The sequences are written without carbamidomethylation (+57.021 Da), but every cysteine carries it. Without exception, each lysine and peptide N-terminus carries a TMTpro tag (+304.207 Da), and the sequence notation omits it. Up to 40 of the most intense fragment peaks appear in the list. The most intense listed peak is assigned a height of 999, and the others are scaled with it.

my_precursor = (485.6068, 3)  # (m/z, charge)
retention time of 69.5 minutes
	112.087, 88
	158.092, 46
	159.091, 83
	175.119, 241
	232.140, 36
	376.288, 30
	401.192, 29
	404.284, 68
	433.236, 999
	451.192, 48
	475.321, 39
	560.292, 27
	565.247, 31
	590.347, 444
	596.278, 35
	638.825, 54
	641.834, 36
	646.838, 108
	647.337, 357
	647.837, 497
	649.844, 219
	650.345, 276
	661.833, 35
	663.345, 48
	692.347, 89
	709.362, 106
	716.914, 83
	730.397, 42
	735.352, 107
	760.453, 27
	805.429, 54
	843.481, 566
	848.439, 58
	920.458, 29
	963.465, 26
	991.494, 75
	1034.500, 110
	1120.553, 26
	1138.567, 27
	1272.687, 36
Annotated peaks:
ion	m/z
y1 +R	175.12
y2 +G	232.14
y5 +AAW	560.29
y7 +GL	730.40
y8 +I	843.48
b1 +V	404.28
b2 +A	475.32
y1-NH3	158.09
y3-NH3	401.19
y9-NH3	963.47
y10-NH3	1034.50
a1	376.29
imm(R-NH3)	112.09
imm(W)	159.09
Rank 1: VADIGLAAWGR, carrying a sodium ion in place of a proton (+21.982 Da) at an undetermined site
Posterior probability: 90%
Source protein: Adenosylhomocysteinase (AHCY, P23526) | Residues: 9-19 | Observed mass: 1453.799 Da

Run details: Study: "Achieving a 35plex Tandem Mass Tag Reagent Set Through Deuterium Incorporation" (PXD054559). The sample originates from Homo sapiens. Peptides were generated by digestion with trypsin. Dissociation method: HCD.